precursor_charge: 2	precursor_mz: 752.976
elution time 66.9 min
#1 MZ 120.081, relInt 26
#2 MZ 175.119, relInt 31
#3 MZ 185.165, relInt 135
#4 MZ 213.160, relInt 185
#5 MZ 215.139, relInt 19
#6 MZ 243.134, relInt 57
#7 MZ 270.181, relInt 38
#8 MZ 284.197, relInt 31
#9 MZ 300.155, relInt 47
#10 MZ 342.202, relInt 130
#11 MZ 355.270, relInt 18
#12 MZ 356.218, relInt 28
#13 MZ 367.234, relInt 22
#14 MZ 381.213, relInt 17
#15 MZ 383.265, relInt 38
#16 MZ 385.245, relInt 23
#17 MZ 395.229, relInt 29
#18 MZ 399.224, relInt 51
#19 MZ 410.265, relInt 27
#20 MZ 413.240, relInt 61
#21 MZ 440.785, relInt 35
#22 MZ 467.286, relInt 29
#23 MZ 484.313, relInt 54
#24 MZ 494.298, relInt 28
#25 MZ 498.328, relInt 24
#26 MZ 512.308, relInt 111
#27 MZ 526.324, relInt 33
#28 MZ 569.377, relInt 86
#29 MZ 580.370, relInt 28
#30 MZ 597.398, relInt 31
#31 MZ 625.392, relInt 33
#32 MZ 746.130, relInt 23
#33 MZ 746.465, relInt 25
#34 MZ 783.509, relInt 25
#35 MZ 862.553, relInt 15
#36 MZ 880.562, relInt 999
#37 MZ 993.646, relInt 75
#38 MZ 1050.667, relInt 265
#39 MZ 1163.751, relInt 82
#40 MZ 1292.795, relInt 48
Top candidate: VLELGLPTLPIAIR
Reliability: almost certain
Formula: C71H125N17O18; Theoretical neutral mass: 1503.9389 Da; Bond coverage: 8 of 13; Source protein: N(1)-aminopropylagmatine ureohydrolase (speB1, P72703); Position in protein: 168-181; Precursor neutral mass: 1503.937 Da
Marked peaks: 175.119 y1 | 185.165 a2 | 213.160 b2 | 215.139 internal-TL | 243.134 internal-LE | 284.197 internal-LGL | 300.155 internal-ELG | 342.202 b3 | 356.218 internal-LEL | 413.240 internal-LELG | 440.785 y8 2+ | 484.313 a5 | 494.298 b5-H2O | 512.308 b5 | 569.377 y5 | 597.398 a6 | 625.392 b6 | 783.509 y7 | 862.553 y8-H2O | 880.562 y8 | 993.646 y9 | 1050.667 y10 | 1163.751 y11 | 1292.795 y12

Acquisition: Origin (species): Synechocystis sp. PCC 6803 substr. GT-I. Proteins were subjected to digestion with trypsin. Fragment spectra were generated by HCD and measured on Q Exactive HF.